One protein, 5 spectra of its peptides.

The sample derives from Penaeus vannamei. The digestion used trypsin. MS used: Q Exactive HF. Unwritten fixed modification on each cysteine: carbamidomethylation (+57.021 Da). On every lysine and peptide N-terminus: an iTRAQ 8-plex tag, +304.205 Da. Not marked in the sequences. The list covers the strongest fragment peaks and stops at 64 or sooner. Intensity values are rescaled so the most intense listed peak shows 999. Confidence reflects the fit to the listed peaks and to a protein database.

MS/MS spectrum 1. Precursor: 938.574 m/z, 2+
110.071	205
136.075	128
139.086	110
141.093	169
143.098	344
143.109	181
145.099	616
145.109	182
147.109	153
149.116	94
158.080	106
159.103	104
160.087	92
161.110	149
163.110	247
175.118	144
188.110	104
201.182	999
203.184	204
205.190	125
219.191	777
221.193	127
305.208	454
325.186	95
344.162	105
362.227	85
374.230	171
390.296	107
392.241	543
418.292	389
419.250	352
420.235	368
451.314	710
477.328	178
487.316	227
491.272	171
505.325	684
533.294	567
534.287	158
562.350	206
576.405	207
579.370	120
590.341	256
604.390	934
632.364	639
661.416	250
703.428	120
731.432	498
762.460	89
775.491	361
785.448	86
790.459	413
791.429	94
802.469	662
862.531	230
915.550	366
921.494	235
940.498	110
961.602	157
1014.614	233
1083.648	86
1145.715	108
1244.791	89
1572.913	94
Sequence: NNVVAIVSPVQK [0.99]
Assignments: y1 (451.314); y2 (579.370); y4 (775.491); y5 (862.531); y6 (961.602); y8 (1145.715); y9 (1244.791); b1 (419.250); b2 (533.294); b3 (632.364); b4 (731.432); b5 (802.469); b6 (915.550); b7 (1014.614); y2-NH3 (562.350); y3-NH3 (661.416); b5-NH3 (785.448); b8-H2O (1083.648); internal-PVQ (325.186)

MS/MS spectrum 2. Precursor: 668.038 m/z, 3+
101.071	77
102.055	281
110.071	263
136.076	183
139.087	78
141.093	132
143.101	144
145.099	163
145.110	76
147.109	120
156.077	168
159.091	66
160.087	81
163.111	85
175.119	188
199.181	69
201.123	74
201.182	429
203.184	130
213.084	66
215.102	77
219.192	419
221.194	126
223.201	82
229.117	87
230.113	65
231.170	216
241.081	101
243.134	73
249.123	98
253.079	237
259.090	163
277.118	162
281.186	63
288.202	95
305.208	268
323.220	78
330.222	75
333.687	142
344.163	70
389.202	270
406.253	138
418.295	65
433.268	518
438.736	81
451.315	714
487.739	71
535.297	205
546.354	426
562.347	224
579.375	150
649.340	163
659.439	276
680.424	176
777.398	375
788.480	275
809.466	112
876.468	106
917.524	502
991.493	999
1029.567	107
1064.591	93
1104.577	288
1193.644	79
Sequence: QILEEFEETQK [0.99]
Assignments: y1 (451.315); y2 (579.375); y3 (680.424); y4 (809.466); b1 (433.268); b2 (546.354); b3 (659.439); b4 (788.480); b5 (917.524); b6 (1064.591); y2-NH3 (562.347); Imm-Q (101.071); Imm-E (102.055)

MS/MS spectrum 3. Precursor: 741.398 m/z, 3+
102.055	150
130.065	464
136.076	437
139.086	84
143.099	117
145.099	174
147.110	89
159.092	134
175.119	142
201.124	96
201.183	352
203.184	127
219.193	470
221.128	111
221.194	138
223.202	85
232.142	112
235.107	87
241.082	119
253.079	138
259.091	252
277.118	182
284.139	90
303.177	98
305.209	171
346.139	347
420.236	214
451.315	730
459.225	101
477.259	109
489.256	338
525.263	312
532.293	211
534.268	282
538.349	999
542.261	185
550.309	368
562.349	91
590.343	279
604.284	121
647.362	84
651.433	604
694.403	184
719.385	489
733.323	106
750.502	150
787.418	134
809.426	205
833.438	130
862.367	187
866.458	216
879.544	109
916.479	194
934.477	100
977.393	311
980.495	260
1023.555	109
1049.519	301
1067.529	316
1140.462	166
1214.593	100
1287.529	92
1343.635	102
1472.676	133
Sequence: DGIEFNSFEEVISK [0.99]
Assignments: y1 (451.315); y2 (538.349); y3 (651.433); y4 (750.502); y5 (879.544); b1 (420.236); b2 (477.259); b3 (590.343); b4 (719.385); b5 (866.458); b6 (980.495); b7 (1067.529); b8 (1214.593); b9 (1343.635); b10 (1472.676); b7-H2O (1049.519); a3 (562.349); Imm-E (102.055); intact tag (305.209)

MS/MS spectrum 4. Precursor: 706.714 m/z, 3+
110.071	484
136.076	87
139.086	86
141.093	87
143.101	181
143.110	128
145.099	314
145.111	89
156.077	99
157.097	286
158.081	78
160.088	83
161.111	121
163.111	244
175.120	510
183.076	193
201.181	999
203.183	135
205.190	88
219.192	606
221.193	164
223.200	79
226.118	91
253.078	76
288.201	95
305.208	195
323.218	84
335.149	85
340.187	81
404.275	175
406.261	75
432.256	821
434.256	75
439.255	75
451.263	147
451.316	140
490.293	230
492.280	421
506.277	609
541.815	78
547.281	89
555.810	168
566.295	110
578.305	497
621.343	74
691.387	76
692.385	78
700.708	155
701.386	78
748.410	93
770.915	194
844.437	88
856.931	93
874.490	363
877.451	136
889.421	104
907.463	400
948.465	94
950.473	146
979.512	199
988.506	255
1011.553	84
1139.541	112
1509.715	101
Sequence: TGDIGEFDKDGSIR [0.99]
Assignments: y1 (175.120); y2 (288.201); y4 (432.256); y5 (547.281); y6(2+) (490.293); y8(2+) (621.343); y11(2+) (770.915); y13(2+) (856.931); b1 (406.261); b3 (578.305); b4 (691.387); b5 (748.410); b6 (877.451); b8 (1139.541); b12-NH3(2+) (907.463); precursor-H2O(3+) (700.708); internal-KDGS (692.385)

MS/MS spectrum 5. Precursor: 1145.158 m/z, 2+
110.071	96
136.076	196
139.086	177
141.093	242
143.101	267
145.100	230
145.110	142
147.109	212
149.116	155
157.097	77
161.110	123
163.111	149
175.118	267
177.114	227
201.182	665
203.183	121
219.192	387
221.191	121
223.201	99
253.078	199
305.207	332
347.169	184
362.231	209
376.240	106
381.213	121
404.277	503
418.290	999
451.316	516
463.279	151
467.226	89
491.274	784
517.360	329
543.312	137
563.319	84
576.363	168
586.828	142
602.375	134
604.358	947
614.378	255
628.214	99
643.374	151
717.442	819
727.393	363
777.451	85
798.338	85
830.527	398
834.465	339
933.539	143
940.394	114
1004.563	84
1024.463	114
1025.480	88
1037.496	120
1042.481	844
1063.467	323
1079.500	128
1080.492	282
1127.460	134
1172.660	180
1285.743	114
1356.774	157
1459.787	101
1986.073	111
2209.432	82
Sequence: GEIIIGGNNIAVGYYK [0.99]
Assignments: y1 (451.316); y2 (614.378); y3 (777.451); y4 (834.465); y5 (933.539); y6 (1004.563); y11 (1459.787); b1 (362.231); b2 (491.274); b3 (604.358); b4 (717.442); b5 (830.527); b9 (1172.660); b10 (1285.743); b11 (1356.774); a2 (463.279); a3 (576.363); Imm-Y (136.076)

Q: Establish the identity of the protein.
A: long-chain-fatty-acid--CoA ligase (C7M84_021341, A0A3R7PWQ1).

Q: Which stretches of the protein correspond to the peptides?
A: QILEEFEETQK (51-61), DGIEFNSFEEVISK (192-205), GEIIIGGNNIAVGYYK (465-480), TGDIGEFDKDGSIR (500-513), NNVVAIVSPVQK (557-568).

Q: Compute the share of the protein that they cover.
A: 10%, that is 67 of 658 residues.